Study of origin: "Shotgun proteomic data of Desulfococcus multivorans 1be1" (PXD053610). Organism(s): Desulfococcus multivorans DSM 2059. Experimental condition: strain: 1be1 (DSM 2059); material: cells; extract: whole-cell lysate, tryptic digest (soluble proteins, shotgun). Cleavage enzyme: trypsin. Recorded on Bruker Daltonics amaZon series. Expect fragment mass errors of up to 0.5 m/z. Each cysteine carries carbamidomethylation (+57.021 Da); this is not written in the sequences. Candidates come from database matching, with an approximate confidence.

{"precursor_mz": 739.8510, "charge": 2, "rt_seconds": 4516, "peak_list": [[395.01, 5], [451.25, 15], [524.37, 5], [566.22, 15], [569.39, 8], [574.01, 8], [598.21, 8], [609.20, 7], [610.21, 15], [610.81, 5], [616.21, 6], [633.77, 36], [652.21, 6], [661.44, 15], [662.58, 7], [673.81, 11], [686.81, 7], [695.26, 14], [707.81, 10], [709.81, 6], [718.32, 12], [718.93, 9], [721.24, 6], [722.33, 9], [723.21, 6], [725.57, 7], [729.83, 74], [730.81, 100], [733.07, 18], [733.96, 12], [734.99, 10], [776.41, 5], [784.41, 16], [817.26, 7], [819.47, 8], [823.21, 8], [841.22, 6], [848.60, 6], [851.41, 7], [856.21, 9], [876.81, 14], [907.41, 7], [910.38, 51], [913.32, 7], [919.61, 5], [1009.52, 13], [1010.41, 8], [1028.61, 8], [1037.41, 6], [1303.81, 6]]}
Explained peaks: {"y3": 451.25, "y4": 566.22, "y5": 695.26, "y6": 823.21, "y7": 910.38, "y8": 1009.52, "y10^2": 598.21, "y11^2": 633.77, "b6": 569.39, "b8": 784.41, "b9": 913.32, "b10": 1028.61, "p-18^2": 730.81}
Putative IDs:
1) VLAGEVSQEDFER - very high, 99%
Elemental formula: C63H99N17O24 | Calculated mass: 1477.7049 Da | Mass error: -11.8 ppm | Intensity explained: 45% | Backbone bonds with an ion: 8 of 12 | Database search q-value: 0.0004 | Protein: Malic protein NAD-binding protein (dsmv_2629, S7TQ09) | Protein's organism: Desulfococcus multivorans | Observed mass: 1477.687 Da